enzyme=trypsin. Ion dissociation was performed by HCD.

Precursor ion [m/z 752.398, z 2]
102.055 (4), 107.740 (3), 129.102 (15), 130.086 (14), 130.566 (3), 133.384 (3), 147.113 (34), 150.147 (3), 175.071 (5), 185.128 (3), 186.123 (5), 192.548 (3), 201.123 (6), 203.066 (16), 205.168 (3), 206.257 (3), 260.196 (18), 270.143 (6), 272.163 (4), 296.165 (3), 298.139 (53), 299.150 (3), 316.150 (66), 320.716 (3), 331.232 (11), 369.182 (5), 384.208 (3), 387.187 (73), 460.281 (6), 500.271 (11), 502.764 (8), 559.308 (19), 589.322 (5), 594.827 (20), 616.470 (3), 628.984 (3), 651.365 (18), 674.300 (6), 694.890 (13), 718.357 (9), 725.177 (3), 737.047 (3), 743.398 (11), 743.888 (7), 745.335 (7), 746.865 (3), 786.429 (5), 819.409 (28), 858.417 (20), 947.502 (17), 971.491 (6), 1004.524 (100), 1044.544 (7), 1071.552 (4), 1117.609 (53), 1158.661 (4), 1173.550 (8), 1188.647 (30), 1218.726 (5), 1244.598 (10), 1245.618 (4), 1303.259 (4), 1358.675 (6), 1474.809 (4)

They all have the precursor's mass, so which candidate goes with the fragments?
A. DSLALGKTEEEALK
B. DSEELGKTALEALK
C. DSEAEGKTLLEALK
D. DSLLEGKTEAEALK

Selected: A, DSLALGKTEEEALK. How many b and y ions does each candidate match? 22 for A, 9 for B, 9 for C and 13 for D.

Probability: 0.99
Fragment ions: y1+ at 147.113; y2+ at 260.196; y3+ at 331.232; y4+ at 460.281; y5+ at 589.322; y6+ at 718.357; y7+ at 819.409; y8+ at 947.502; y9+ at 1004.524; y9++ at 502.764; y10+ at 1117.609; y10++ at 559.308; y11+ at 1188.647; y11++ at 594.827; y12++ at 651.365; y13++ at 694.890; b2+ at 203.066; b3+ at 316.150; b4+ at 387.187; b5+ at 500.271; b8+ at 786.429; b12+ at 1244.598; y1-H2O+ at 129.102; y1-NH3+ at 130.086; b3-H2O+ at 298.139; a2+ at 175.071; precursor-H2O++ at 743.398; precursor-NH3++ at 743.888; LA internal at 185.128; GK internal at 186.123; SL internal at 201.123; imm. E at 102.055